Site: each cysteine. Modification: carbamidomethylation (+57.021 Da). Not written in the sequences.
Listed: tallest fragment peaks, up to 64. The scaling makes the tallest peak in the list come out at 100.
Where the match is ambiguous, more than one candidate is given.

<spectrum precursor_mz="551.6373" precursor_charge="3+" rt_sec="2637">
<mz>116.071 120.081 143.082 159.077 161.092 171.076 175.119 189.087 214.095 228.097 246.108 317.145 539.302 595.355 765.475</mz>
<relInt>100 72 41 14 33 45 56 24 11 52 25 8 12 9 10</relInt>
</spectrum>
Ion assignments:
mz,ion
120.081,Imm-F
175.119,y1
228.097,b3-H2O
171.076,b2-H2O
161.092,a2
246.108,b3
189.087,b2
159.077,int. TG
539.302,y4-NH3
765.475,y6-NH3
595.355,y11^2
317.145,b4
Proposed peptide: STGAFGGHGVILPQRR (90%)
Modified residues: none
Elemental formula: C72H117N25O20
Monoisotopic mass: 1651.8907 Da
Mass error: -0.4 ppm
Matched intensity: 70%
Cleavages seen: 5 of 15
Residues whose order the peaks leave open: S1-T2, G6-R15

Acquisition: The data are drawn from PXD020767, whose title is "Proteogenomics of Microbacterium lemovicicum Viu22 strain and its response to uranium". The sample was obtained from Microbacterium sp. LEw-1055. Sample details: strain: Viu22. Peptides were produced with trypsin as the protease. These spectra were measured on Q Exactive HF.